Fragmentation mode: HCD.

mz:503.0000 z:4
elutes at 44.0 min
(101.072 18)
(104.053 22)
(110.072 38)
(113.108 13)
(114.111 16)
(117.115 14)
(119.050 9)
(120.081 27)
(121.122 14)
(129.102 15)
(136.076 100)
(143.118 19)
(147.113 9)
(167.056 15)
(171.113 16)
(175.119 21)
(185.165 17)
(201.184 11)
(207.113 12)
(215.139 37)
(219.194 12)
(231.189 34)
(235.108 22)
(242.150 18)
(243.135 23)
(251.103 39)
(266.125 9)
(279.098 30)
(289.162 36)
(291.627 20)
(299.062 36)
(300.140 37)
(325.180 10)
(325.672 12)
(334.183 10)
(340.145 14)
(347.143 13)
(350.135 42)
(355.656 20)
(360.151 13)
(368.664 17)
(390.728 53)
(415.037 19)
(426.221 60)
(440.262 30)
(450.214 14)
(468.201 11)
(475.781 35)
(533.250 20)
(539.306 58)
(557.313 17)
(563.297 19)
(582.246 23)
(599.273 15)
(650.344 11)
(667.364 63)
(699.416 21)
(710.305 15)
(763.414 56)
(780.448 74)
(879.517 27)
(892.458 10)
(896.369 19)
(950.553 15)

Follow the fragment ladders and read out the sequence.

The neutral mass is 2007.971 Da for the 4+ precursor at m/z 503.0000.

Series: y; read from: C-terminus; start: water plus a proton (19.018):
y1 175.119: +156.101 = R
y ion 289.162: +114.043 = tentatively N, or G + G
y ion 426.221: +137.059 = H
y ion 539.306: +113.085 = L/I
y ion 667.364: +128.058 = Q
y ion 780.448: +113.084 = L/I
y ion 879.517: +99.069 = V
y ion 950.553: +71.036 = A
Remaining mass between the last y ion and MH+: 1058.43 = a gap (residues unknown)

b series, N-terminal end first, starting from the mass of a proton (1.007):
b ion 340.145: +339.138 = a gap (residues unknown)
b ion 468.201: +128.056 = Q
b ion 582.246: +114.045 = N
b ion 710.305: +128.059 = Q
b ion 896.369: +186.064 = possibly W, or A + D, or E + G (order not shown)

Across the two ladders, b 896.369 to the complement of y 950.553: 163.06 = Y

The steps fix [gap 339.138]QNQ[gap 186.064]YAVLQLH[gap 114.043]R, where a mass stands for residues that they leave open. Leu and Ile weigh the same, so both are written L.

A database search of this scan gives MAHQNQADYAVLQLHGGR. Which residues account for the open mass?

MAH accounts for the 339.138 gap (calc. 339.137).
AD accounts for the 186.064 gap (calc. 186.064).
GG accounts for the 114.043 gap (calc. 114.043).
The peptide's calculated mass is 2007.970 Da.

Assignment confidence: very high, 99%
Ion assignments: [(101.072, "imm Q"), (104.053, "imm M"), (110.072, "imm H"), (136.076, "imm Y"), (143.118, "AV-CO internal"), (171.113, "AV internal"), (175.119, "y1"), (207.113, "YA-CO internal"), (235.108, "YA internal"), (242.150, "LQ internal"), (251.103, "DY-CO internal"), (266.125, "HQ internal"), (279.098, "DY internal"), (289.162, "y3"), (291.627, "b5++"), (325.672, "y6-NH3++"), (334.183, "y6++"), (340.145, "b3"), (347.143, "b6-NH3++"), (350.135, "ADY internal"), (355.656, "b6++"), (390.728, "y7++"), (426.221, "y4"), (440.262, "y8++"), (468.201, "b4"), (475.781, "y9++"), (539.306, "y5"), (557.313, "y10++"), (582.246, "b5"), (650.344, "y12++"), (667.364, "y6"), (710.305, "b6"), (780.448, "y7"), (879.517, "y8"), (896.369, "b8"), (950.553, "y9")]